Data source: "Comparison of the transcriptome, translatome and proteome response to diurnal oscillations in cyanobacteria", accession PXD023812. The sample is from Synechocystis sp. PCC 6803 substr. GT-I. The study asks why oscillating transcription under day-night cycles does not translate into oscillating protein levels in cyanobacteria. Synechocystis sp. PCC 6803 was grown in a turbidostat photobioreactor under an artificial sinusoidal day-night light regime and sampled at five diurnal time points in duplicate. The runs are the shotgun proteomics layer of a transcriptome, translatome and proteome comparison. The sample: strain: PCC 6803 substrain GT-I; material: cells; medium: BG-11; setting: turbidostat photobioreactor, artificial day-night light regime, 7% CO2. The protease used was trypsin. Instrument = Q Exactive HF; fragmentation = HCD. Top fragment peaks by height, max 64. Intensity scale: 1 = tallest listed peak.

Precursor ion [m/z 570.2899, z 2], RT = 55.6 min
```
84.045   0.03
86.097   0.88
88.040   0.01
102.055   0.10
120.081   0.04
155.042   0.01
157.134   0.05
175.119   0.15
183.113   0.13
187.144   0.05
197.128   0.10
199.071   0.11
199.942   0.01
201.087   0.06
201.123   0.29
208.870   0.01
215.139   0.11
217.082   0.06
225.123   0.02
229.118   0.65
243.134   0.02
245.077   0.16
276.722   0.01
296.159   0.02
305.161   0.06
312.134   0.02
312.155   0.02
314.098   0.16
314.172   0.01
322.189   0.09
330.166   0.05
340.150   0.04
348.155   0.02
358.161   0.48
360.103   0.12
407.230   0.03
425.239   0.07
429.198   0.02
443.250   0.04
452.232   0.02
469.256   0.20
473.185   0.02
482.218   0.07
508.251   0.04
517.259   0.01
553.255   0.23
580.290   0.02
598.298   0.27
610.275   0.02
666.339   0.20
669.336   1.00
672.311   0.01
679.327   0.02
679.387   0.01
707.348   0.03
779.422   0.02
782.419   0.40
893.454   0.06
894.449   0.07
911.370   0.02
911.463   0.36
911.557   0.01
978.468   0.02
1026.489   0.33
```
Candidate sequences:
* LDEIAEFFR, 99%
Modifications: none; Elemental formula: C53H78N12O16; Precursor mass error: -0.6 ppm; Intensity explained: 78%; Protein: Inorganic pyrophosphatase (ppa, P80507); Residues whose order the peaks leave open: none
Peak labels: 175.119 is y1, 322.189 is y2, 469.256 is y3, 598.298 is y4, 669.336 is y5, 782.419 is y6, 911.463 is y7, 1026.489 is y8, 229.118 is b2, 358.161 is b3, 305.161 is y2-NH3, 452.232 is y3-NH3, 580.290 is y4-H2O, 893.454 is y7-H2O, 340.150 is b3-H2O, 201.123 is a2, 330.166 is a3, 201.087 is internal AE, 215.139 is internal EI-CO, 217.082 is internal DE-CO, 225.123 is internal EI-H2O, 243.134 is internal EI, 245.077 is internal DE, 296.159 is internal EIA-H2O, 314.172 is internal EIA, 348.155 is internal AEF, 429.198 is internal DEIA, 84.045 is E-H2O immonium, 86.097 is L/I immonium, 88.040 is D immonium, 102.055 is E immonium, 120.081 is F immonium